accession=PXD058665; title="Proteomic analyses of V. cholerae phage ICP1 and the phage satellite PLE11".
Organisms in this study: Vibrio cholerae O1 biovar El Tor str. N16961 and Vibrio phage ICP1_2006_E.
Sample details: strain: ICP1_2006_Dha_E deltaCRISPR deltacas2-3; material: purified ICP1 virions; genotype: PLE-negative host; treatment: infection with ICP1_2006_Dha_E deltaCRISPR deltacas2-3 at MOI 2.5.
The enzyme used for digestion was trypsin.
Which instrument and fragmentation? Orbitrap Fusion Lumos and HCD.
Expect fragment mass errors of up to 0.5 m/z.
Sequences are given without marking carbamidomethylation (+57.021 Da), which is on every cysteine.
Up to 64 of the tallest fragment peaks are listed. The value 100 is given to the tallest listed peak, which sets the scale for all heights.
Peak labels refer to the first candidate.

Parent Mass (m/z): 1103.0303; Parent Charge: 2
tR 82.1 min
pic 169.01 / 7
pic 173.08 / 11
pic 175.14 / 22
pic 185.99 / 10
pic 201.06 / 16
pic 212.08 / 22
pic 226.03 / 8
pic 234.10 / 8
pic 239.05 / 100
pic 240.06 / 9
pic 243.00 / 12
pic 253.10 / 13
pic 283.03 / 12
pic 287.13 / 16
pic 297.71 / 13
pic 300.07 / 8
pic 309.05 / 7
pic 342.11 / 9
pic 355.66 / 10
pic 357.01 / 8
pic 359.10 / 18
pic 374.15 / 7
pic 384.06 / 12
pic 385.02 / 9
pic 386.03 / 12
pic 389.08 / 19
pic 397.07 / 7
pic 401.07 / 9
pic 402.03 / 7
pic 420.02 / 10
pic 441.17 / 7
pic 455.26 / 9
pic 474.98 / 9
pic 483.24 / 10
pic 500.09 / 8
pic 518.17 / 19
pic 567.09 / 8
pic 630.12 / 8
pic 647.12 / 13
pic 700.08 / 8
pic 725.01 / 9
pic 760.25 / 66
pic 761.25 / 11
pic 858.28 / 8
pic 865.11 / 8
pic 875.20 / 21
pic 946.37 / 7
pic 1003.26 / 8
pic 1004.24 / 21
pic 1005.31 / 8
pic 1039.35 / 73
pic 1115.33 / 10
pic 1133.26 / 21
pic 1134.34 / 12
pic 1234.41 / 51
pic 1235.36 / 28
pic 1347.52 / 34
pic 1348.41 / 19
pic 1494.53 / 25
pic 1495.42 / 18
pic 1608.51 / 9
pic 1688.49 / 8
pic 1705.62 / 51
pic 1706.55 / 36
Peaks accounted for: 175.14: y1, 389.08: y3, 518.17: y4, 647.12: y5, 760.25: y6, 875.20: y7, 1004.24: y8, 1133.26: y9, 567.09: y9^2+, 1234.41: y10, 1347.52: y11, 1494.53: y12, 1608.51: y13, 1705.62: y14, 1003.26: y17^2+, 201.06: b2, 386.03: b4, 630.12: y5-NH3, 1115.33: y9-H2O, 483.24: b5-NH3, 173.08: a2, 761.25: y6 iso1, 1005.31: y8 iso1, 1134.34: y9 iso1, 1235.36: y10 iso1, 1348.41: y11 iso1, 1495.42: y12 iso1, 1706.55: y14 iso1
Candidate: VTGQNPNFLTEEDIEEE[Methyl]AR (moderate); or VTGQNPNFLTEEDIEE[Methyl]EAR (very low)
Same sequence; the site is what is uncertain.